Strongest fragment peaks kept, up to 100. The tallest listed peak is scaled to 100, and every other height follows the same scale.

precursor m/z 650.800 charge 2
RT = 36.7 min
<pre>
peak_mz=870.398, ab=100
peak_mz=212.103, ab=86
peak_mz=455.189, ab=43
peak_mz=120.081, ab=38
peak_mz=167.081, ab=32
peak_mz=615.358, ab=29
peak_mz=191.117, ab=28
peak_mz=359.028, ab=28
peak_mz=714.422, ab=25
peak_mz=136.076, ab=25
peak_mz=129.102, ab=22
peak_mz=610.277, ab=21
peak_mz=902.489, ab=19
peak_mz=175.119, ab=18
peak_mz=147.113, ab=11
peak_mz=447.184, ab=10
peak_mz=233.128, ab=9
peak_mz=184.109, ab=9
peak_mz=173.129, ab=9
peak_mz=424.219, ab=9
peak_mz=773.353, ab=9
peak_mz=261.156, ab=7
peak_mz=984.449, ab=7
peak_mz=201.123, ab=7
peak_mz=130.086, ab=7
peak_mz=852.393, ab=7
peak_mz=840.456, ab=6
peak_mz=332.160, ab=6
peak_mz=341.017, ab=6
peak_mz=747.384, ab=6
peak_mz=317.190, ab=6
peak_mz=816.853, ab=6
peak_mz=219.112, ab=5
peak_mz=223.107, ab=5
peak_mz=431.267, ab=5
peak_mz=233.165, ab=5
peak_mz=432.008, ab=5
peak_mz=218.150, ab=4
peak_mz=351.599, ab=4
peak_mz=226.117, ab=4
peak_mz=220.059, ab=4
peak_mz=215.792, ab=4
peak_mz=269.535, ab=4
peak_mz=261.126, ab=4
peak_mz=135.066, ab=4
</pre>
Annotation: 147.113 y1; 261.156 y2; 424.219 y3; 610.277 y5; 773.353 y6; 870.398 y7; 984.449 y8; 219.112 b2; 129.102 y1-H2O; 130.086 y1-NH3; 852.393 y7-H2O; 191.117 a2; 332.160 int. PYA; 447.184 int. PYAD; 120.081 immonium F; 136.076 immonium Y
Plausible peptides:
* AFPNPYADYNK with an M+1 precursor, probability 0.85
Mods: none | Elemental formula: C61H82N14O18 | Backbone bonds with an ion: 8 of 10 | From protein: Glutathione S-transferase LANCL1 (LANCL1, O43813) | Location: 5-15 | Stretches of unproven order: A1-F2, A7-D8

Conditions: Sample: Homo sapiens. Proteolytic enzyme: trypsin. Which fragmentation method? HCD.